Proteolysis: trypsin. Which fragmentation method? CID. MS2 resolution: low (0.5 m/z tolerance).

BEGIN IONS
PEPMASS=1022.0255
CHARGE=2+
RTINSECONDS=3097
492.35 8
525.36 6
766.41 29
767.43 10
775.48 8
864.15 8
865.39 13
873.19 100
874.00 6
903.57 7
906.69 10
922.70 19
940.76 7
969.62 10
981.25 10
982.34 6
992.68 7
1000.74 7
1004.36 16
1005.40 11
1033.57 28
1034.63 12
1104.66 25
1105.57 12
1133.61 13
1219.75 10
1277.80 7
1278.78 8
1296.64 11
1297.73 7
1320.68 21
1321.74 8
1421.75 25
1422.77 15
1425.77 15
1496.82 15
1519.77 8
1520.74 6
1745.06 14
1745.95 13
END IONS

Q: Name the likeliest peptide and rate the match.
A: QAVPLLTTDAPAVGTGM[Oxidation]EQK
Probability correct: 99%
Could also be: none

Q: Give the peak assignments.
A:
766.41 y7+
865.39 y8+
1033.57 y10+
1104.66 y11+
1219.75 y12+
1320.68 y13+
1421.75 y14+
1745.06 y17+
873.19 y17++
1277.80 b13+
864.15 y17-H2O++
492.35 b5-NH3+
992.68 b10-H2O+
922.70 y18++ or b9-NH3+
767.43 y7+ iso1
1034.63 y10+ iso1
1105.57 y11+ iso1
1321.74 y13+ iso1
1422.77 y14+ iso1
1745.95 y17+ iso1

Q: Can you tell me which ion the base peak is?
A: The ion observed at m/z 873.19 is y17++. It represents the last 17 residues (PLLTTDAPAVGTGMEQK), charge 2+.

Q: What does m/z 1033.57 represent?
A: The peak at m/z 1033.57 is the ion y10+, which here means the last 10 residues (PAVGTGMEQK), charge 1+.

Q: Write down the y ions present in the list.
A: y7, y8, y10, y11, y12, y13, y14 and y17.